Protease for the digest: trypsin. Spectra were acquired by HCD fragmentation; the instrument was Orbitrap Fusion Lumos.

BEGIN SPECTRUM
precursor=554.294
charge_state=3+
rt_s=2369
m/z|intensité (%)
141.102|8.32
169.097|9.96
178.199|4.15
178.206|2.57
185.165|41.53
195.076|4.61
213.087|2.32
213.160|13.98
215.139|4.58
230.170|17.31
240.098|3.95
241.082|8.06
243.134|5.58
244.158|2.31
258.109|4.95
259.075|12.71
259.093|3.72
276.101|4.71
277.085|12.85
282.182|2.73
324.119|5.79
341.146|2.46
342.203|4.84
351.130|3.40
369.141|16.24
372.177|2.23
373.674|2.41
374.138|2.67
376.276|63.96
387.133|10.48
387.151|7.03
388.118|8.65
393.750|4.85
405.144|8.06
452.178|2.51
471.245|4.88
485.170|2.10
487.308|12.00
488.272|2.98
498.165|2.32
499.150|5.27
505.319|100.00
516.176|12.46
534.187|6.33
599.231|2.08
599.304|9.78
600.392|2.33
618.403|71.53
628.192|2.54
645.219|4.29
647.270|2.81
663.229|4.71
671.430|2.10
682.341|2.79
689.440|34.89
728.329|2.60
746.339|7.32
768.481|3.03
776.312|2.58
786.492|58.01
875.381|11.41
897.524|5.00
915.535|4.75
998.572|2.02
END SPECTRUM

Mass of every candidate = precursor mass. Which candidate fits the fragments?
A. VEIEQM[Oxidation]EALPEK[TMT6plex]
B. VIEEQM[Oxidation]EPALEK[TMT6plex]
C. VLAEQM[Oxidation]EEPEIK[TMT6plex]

Option: B; peptide: VIEEQM[Oxidation]EPALEK[TMT6plex].

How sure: near certain, 99%
Labelled peaks: 141.10 is int(PA-CO), 169.10 is int(PA), 185.17 is a2, 213.16 is b2, 215.14 is int(IE-CO), 230.17 is tag ion, 240.10 is int(EQ-H2O), 241.08 is int(EE-H2O), 243.13 is int(IE), 244.16 is y2-H2O++, 258.11 is int(EQ), 259.08 is int(M[Oxidation]E-H2O), 259.09 is int(EE), 276.10 is int(QM[Oxidation]), 277.09 is int(M[Oxidation]E), 282.18 is int(PAL), 342.20 is b3, 369.14 is int(EEQ-H2O), 372.18 is int(IEE), 374.14 is int(M[Oxidation]EP), 376.28 is y1, 387.13 is int(EQM[Oxidation]-H2O), 387.15 is int(EEQ), 393.75 is y5++, 405.14 is int(EQM[Oxidation]), 471.25 is b4, 487.31 is y2-H2O, 505.32 is y2, 534.19 is int(EEQM[Oxidation]), 599.30 is b5, 600.39 is y3-H2O, 618.40 is y3, 671.43 is y4-H2O, 682.34 is b6-CH4SO, 689.44 is y4, 728.33 is b6-H2O, 746.34 is b6, 768.48 is y5-H2O, 786.49 is y5, 875.38 is b7, 897.52 is y6-H2O, 915.54 is y6, 998.57 is y7-CH4SO